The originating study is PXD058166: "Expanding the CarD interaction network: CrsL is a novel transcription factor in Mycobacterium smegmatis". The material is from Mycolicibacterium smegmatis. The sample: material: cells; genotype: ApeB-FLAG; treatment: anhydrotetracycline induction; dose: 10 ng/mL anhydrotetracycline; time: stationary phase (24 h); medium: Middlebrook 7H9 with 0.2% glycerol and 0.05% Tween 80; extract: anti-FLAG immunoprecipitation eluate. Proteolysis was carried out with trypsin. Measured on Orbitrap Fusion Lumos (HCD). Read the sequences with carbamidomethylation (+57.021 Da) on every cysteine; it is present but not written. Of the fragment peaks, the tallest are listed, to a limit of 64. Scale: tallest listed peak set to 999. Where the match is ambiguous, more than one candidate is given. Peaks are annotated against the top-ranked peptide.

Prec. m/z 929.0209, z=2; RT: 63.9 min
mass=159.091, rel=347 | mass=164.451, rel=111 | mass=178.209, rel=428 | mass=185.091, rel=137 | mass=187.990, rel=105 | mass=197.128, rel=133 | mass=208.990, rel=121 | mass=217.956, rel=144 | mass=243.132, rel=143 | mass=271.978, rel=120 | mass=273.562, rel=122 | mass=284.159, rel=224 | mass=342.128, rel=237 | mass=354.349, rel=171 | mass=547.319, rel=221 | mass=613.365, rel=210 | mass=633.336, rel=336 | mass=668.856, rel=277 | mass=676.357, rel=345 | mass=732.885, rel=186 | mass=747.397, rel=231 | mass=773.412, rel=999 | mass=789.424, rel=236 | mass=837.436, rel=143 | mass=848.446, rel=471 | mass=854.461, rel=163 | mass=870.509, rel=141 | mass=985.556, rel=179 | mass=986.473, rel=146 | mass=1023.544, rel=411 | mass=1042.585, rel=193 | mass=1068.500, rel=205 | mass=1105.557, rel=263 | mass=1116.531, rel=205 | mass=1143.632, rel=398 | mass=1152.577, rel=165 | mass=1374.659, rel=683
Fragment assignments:
- b2-H2O, 185.091
- b3-H2O, 284.159
- y7, 676.357
- y8, 773.412
- b9-H2O, 854.461
- b10, 985.556
- y11, 1042.585
- y12, 1143.632
Best match: TTVIDAITGLVPATGSVNK (90%)
Modifications: none
Mass error: +0.9 ppm
Share of listed intensity explained: 28%
Bond coverage: 5 of 18
Another precursor seems to contribute: LTELRPPTDLEAQLFENGWKPGDAWTAETTLGR [z=4] - y5 547.319, b5 613.365, y7 747.397, y8 848.446, b9 1023.544, y10 1105.557, y13 1374.659